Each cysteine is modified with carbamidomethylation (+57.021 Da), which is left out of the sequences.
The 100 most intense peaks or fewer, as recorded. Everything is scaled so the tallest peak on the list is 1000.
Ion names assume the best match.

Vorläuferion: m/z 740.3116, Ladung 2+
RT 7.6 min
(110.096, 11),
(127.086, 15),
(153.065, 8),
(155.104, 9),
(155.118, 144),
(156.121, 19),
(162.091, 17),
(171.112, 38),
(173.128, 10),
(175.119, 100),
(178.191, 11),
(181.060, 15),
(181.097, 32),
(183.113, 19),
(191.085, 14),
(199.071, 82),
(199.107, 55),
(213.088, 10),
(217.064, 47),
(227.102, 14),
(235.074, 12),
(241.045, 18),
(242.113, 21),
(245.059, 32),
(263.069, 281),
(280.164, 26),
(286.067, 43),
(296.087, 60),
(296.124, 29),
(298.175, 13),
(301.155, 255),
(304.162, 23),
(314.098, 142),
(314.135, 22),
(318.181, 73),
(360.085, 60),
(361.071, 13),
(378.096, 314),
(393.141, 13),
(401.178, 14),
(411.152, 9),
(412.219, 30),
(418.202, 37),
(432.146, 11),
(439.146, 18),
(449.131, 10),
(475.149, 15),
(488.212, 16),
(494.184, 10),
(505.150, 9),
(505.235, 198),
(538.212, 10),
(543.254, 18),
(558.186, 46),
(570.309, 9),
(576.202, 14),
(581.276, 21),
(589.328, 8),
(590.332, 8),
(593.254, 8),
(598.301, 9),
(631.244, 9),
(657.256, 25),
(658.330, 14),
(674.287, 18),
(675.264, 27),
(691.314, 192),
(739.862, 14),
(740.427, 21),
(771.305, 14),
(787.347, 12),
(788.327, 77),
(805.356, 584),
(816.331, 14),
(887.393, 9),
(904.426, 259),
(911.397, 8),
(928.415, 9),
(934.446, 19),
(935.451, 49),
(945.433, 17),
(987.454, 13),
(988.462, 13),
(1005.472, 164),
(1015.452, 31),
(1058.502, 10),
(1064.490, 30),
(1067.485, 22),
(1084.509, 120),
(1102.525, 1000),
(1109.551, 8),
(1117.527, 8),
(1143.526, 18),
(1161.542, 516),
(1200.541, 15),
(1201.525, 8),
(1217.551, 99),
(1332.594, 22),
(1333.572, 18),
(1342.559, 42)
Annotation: 171.112 -> int(PT-CO) | 175.119 -> y1 | 181.097 -> int(PT-H2O) | 199.071 -> b2-CH4SO | 199.107 -> int(PT) | 213.088 -> int(DP) | 235.074 -> a2 | 245.059 -> b2-H2O | 263.069 -> b2 | 280.164 -> int(PTV-H2O) | 296.124 -> int(DPT-H2O) | 298.175 -> int(PTV) | 304.162 -> y2 | 314.098 -> b3-CH4SO | 314.135 -> int(DPT) | 360.085 -> b3-H2O | 378.096 -> b3 | 401.178 -> y3-NH3 | 411.152 -> b4-CH4SO | 412.219 -> int(PTVN) | 418.202 -> y3 | 475.149 -> b4 | 488.212 -> y4-NH3 | 505.235 -> y4 | 543.254 -> y9-NH3^2 | 558.186 -> b5-H2O | 598.301 -> int(PTVNW) | 657.256 -> b6-H2O | 674.287 -> y5-NH3 | 675.264 -> b6 | 691.314 -> y5 | 787.347 -> y6-H2O | 788.327 -> y6-NH3 | 805.356 -> y6 | 887.393 -> y7-NH3 | 904.426 -> y7 | 987.454 -> y8-H2O | 988.462 -> y8-H2O M+1 | 1005.472 -> y8 | 1084.509 -> y9-H2O | 1102.525 -> y9 | 1217.551 -> y10
Hits:
  M(+15.99)DDPTVNWSNER (99%)
PTMs: oxidation on M1
Calculated mass: 1478.6096 Da
Bonds covered: 10 of 11
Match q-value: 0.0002
Neutral mass: 1478.609 Da

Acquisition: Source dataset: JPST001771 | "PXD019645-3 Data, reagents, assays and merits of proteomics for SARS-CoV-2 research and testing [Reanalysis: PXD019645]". The sample: material: cells. Digest: trypsin. The spectra were recorded on Orbitrap Fusion Lumos.